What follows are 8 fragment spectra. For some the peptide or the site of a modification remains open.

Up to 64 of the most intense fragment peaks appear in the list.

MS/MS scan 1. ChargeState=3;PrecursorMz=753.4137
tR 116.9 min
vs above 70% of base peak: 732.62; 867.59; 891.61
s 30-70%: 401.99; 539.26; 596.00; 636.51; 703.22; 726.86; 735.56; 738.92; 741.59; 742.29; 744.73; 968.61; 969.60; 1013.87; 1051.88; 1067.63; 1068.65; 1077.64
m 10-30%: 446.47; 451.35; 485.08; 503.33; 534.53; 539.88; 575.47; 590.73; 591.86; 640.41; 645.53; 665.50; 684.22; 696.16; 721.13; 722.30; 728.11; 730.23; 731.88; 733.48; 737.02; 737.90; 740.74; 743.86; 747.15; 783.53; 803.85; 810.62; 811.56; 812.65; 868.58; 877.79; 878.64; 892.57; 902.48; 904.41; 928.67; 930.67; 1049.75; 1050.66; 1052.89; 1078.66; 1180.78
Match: [TMTpro]-AAQSTGAWIVTGGLHTGIGR via the M+1 peak (prob. 0.99)
Bonds covered: 11 of 19; Source protein: Transient receptor potential cation channel subfamily M member 4 (TRPM4, Q8TD43); Position in protein: 145-164
Explained peaks: 485.08 y10++ | 503.33 y5 | 534.53 y11++ | 575.47 b3 | 636.51 b10-H2O++ | 640.41 y6 | 645.53 b10++ | 684.22 y13++ | 696.16 b11++ | 747.15 p-H2O+++ | 810.62 y8 | 811.56 y8 M+1 | 867.59 y9 | 868.58 y9 M+1 | 891.61 b7 | 892.57 b7 M+1 | 928.67 b16++ | 968.61 y10 | 969.60 y10 M+1 | 1013.87 b18++ | 1050.66 y11-NH3 | 1067.63 y11 | 1068.65 y11 M+1 | 1077.64 b8 | 1078.66 b8 M+1 | 1180.78 y12

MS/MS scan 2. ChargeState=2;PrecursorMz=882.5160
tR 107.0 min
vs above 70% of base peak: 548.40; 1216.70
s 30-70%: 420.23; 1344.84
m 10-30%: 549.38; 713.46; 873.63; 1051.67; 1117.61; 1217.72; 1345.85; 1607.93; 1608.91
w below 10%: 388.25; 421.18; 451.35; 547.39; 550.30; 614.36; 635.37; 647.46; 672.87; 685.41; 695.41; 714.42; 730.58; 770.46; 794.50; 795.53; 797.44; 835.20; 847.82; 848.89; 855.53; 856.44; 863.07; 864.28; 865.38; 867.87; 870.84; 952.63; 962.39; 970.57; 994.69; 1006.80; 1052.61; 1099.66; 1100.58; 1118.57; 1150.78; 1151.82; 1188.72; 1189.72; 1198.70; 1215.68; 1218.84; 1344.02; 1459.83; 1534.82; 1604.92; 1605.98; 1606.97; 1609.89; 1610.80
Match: [TMTpro]-N[Deamidated]GHVGISFVPK[TMTpro] (prob. 0.99)
Bonds covered: 8 of 10; Source protein: Filamin-A (FLNA, P21333); Position in protein: 2004-2014
Explained peaks: 420.23 b1 | 421.18 b1 M+1 | 451.35 y1 | 548.40 y2 | 549.38 y2 M+1 | 614.36 b3 | 647.46 y3 | 685.41 a4 | 695.41 b4-H2O | 713.46 b4 | 714.42 b4 M+1 | 770.46 b5 | 794.50 y4 | 795.53 y4 M+1 | 855.53 a6 | 873.63 p-H2O++ | 952.63 b7-H2O | 970.57 b7 | 994.69 y6 | 1051.67 y7 | 1052.61 y7 M+1 | 1099.66 b8-H2O | 1117.61 b8 | 1118.57 b8 M+1 | 1150.78 y8 | 1151.82 y8 M+1 | 1188.72 a9 | 1198.70 b9-H2O | 1216.70 b9 | 1217.72 b9 M+1 | 1344.84 y10 | 1345.85 y10 M+1

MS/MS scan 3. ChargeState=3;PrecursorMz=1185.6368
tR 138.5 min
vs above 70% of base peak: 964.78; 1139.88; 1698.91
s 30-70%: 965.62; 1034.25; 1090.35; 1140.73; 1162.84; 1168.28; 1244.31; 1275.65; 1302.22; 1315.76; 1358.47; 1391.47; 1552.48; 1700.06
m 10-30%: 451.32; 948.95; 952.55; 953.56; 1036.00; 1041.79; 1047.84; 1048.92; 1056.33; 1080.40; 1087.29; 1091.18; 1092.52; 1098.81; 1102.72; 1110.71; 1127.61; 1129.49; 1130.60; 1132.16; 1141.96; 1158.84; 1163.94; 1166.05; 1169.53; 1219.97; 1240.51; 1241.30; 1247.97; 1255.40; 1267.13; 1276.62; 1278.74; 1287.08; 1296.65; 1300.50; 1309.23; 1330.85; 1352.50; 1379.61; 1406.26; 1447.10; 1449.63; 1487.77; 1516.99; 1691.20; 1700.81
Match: [TMTpro]-SSC[Carbamidomethyl]SLIAFN[Deamidated]SDRPGVLGIVPLQGQGEDK[TMTpro] via the M+1 peak (prob. 0.65)
Explained peaks: 451.32 y1 | 948.95 b15++ | 952.55 b6 | 1034.25 y17++ or b17++ | 1090.35 b18++ | 1139.88 b19++ | 1275.65 y9 | 1276.62 y9 M+1 | 1309.23 b22++ | 1358.47 y23++ | 1487.77 y11 or b11 | 1552.48 b27++

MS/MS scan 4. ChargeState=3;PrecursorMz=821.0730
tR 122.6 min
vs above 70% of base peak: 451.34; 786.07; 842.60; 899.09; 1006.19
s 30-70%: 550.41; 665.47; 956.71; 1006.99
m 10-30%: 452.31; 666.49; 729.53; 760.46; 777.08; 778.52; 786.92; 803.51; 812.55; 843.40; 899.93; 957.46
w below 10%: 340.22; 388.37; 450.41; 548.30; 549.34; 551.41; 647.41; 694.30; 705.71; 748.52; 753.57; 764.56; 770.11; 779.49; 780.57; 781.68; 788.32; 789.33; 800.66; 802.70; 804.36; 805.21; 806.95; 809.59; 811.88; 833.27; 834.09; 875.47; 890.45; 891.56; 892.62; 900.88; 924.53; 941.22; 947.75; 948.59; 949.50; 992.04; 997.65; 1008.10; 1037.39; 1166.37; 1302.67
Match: C[Carbamidomethyl]EM[Oxidation]EQQSQEYQILLDVK[TMTpro] (prob. 0.99)
Bonds covered: 11 of 16; Source protein: Keratin, type I cytoskeletal 16 (KRT16, P08779); Position in protein: 391-407
Explained peaks: 451.34 y1 | 452.31 y1 M+1 | 550.41 y2 | 551.41 y2 M+1 | 647.41 y3-H2O | 665.47 y3 | 666.49 y3 M+1 | 694.30 b5 | 729.53 b11++ | 760.46 y4-H2O | 777.08 y10++ | 778.52 y4 | 779.49 y4 M+1 | 786.07 b12++ | 805.21 b6-NH3 | 842.60 b13++ | 891.56 y5 | 892.62 y5 M+1 | 899.09 b14++ | 948.59 y13++ | 956.71 b15++ | 1006.19 b16++ | 1037.39 b8 | 1166.37 b9

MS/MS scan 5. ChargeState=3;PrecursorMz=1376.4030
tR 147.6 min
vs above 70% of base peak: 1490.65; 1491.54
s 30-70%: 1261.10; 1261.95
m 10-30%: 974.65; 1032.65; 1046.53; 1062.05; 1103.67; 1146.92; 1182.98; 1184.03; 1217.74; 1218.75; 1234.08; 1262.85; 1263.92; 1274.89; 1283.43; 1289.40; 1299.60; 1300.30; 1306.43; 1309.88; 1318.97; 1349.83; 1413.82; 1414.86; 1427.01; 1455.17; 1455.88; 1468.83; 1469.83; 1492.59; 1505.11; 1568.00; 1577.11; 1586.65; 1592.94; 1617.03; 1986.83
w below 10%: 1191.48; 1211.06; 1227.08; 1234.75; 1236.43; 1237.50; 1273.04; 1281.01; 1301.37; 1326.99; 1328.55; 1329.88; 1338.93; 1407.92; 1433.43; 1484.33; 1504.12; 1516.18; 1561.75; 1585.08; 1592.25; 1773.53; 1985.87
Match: [TMTpro]-VLDINDN[Deamidated]EPVFTQDVFVGSVEELSAAHTLVMK[TMTpro] via the M+1 peak (prob. 0.40) / [TMTpro]-VLDINDNEPVFTQDVFVGSVEELSAAHTLVMK[TMTpro] via the M+2 peak (prob. 0.30) / [TMTpro]-VLDINDNEPVFTQ[Deamidated]DVFVGSVEELSAAHTLVMK[TMTpro] via the M+1 peak (prob. 0.10)
Either deamidation, or the instrument picked a heavier isotope.
Explained peaks (top candidate): 974.65 b6 | 1032.65 y6 | 1062.05 y17++ | 1103.67 y7 | 1261.95 y9 | 1262.85 y9 M+1 | 1283.43 y21++ | 1414.86 b10 | 1433.43 b23++ | 1455.17 y24++ | 1561.75 b11 | 1577.11 y26++

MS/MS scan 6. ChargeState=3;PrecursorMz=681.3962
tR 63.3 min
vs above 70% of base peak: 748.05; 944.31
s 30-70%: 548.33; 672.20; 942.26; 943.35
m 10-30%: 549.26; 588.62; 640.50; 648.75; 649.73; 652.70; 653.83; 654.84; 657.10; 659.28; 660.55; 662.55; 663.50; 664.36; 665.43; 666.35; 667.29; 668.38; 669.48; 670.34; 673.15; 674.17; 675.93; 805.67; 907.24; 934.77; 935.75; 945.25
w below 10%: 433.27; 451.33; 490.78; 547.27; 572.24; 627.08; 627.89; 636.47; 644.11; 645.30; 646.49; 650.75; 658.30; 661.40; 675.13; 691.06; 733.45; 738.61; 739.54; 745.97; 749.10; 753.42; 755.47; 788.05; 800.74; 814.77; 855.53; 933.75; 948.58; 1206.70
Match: [TMTpro]-QNN[Deamidated]TNANK[TMTpro]PK[TMTpro] (prob. 0.70) / [TMTpro]-QN[Deamidated]NTNANK[TMTpro]PK[TMTpro] (prob. 0.20)
The peaks do not settle the modification site.
Source protein: Nuclear receptor coactivator 6 (NCOA6, Q14686); Position in protein: 906-915
Explained peaks (top candidate): 451.33 y1 | 547.27 b2 | 548.33 y2 | 549.26 y2 M+1 | 640.50 y6++ | 691.06 y7++ | 748.05 b8++ | 805.67 y9++ | 948.58 b6

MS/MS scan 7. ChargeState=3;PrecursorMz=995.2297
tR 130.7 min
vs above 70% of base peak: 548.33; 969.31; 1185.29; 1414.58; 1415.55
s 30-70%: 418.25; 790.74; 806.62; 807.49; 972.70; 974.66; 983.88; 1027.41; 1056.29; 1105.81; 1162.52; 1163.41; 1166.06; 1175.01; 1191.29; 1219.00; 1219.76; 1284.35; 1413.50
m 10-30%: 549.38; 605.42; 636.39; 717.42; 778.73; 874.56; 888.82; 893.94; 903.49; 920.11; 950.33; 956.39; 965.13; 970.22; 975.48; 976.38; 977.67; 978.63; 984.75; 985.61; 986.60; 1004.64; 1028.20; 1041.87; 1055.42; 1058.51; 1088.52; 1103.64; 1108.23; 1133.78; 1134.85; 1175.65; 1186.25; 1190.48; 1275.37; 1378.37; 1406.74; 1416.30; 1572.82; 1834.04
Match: [TMTpro]-ISMPGFK[TMTpro]GEGPEVD[Carbamidomethyl]VNLPK[TMTpro] (prob. 0.60) / [TMTpro]-ISMPGFK[TMTpro]GEGPE[Carbamidomethyl]VDVNLPK[TMTpro] (prob. 0.10)
The peaks do not settle the modification site.
Explained peaks (top candidate): 418.25 b1 | 548.33 y2 | 549.38 y2 M+1 | 636.39 b3 | 778.73 b9++ | 806.62 b10++ | 874.56 y5 | 920.11 b12++ | 969.31 b13++ | 1055.42 b14++ | 1162.52 b16++ | 1175.01 y16++ | 1219.00 b17++

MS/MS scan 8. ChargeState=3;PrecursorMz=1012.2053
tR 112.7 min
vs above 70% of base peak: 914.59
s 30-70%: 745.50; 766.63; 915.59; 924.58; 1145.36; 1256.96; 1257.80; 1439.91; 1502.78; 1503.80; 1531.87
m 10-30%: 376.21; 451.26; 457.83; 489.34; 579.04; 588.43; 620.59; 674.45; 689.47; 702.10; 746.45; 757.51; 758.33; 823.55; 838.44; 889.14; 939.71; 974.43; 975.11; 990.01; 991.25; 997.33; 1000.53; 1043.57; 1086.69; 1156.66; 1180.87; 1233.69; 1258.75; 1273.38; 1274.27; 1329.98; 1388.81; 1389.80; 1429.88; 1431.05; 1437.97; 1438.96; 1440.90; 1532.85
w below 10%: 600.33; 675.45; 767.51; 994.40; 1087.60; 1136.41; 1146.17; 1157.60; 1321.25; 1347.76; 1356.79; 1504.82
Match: [TMTpro]-AIGQAPSNLTMNPSNFATPQTHK[TMTpro] via the M+1 peak (prob. 0.75) / [TMTpro]-AIGQAPSNLTMN[Deamidated]PSNFATPQTHK[TMTpro] (prob. 0.15)
Either deamidation, or the instrument picked a heavier isotope.
Source protein: Nuclear receptor coactivator 6 (NCOA6, Q14686); Position in protein: 1282-1304
Explained peaks (top candidate): 376.21 b1 | 451.26 y1 | 457.83 y5++ | 489.34 b2 | 588.43 y2 | 674.45 b4 | 675.45 b4 M+1 | 689.47 y3 | 745.50 b5 | 746.45 b5 M+1 | 766.63 y11++ | 823.55 y12++ | 889.14 y13++ | 914.59 y5 | 915.59 y5 M+1 | 939.71 y14++ | 974.43 b16++ | 1043.57 b8 | 1086.69 y7 | 1087.60 y7 M+1 | 1145.36 y18++ | 1156.66 b9 | 1157.60 b9 M+1 | 1180.87 y19++ | 1233.69 y8 | 1257.80 b10 | 1258.75 b10 M+1 | 1273.38 y21++ | 1329.98 y22++ | 1347.76 y9 | 1388.81 b11 | 1389.80 b11 M+1 | 1502.78 b12 | 1503.80 b12 M+1 | 1531.87 y11 | 1532.85 y11 M+1

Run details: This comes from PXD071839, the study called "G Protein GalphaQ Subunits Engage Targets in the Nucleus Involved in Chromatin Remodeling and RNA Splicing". The sample was obtained from Homo sapiens. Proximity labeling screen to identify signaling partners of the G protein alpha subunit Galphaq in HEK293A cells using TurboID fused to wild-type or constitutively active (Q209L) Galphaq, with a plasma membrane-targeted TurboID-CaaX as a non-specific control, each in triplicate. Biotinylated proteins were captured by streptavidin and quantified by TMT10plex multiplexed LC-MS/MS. Sample details: strain: HEK293A; material: cells; extract: streptavidin pulldown of biotinylated proteins; multiplexed conditions: Galphaq(Q209L)-TurboID, Galphaq(wild type)-TurboID, TurboID-CaaX control. Digestion: trypsin. Mass spectrometer: Orbitrap Fusion. Fragmentation method: CID. Low-resolution MS/MS; allow 0.5 m/z on fragment masses.